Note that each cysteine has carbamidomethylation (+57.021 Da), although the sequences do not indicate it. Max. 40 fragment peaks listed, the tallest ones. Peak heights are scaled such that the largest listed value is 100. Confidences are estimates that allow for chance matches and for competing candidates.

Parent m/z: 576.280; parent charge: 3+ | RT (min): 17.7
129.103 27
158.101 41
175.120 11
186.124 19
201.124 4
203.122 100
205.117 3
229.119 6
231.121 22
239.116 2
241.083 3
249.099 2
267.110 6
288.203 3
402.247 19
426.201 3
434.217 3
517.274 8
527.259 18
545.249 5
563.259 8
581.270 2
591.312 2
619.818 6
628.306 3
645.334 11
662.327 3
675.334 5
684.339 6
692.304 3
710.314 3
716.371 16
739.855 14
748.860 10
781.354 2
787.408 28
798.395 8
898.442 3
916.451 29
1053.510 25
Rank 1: MVEEGKHEAAQDNLR (0.99)
Modified residues: none | Formula: C70H115N23O26S | Theoretical neutral mass: 1725.8104 Da | Share of listed intensity explained: 74% | Cleavages seen: 14 of 14 | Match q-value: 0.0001 | Precursor neutral mass: 1725.818 Da | Order not shown by the fragments: none
Fragment matches: 175.120 = y(1)+; 288.203 = y(2)+; 402.247 = y(3)+; 517.274 = y(4)+; 645.334 = y(5)+; 716.371 = y(6)+; 787.408 = y(7)+; 916.451 = y(8)+; 1053.510 = y(9)+; 527.259 = y(9)++; 591.312 = y(10)++; 619.818 = y(11)++; 684.339 = y(12)++; 748.860 = y(13)++; 798.395 = y(14)++; 628.306 = y(5)-NH3+; 898.442 = y(8)-H2O+; 675.334 = y(12)-H2O++; 739.855 = y(13)-H2O++; 203.122 = a(2)+; 186.124 = internal GK; 201.124 = internal VE-CO; 229.119 = internal VE; 239.116 = internal HE-CO; 249.099 = internal HE-H2O; 267.110 = internal HE

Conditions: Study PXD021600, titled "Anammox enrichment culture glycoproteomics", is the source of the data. The study covers Candidatus Kuenenia stuttgartensis and Candidatus Brocadia sapporoensis. The sample: material: enrichment culture biomass. The digestion used trypsin. The mass spectrometer used was Q Exactive, with HCD as the fragmentation method.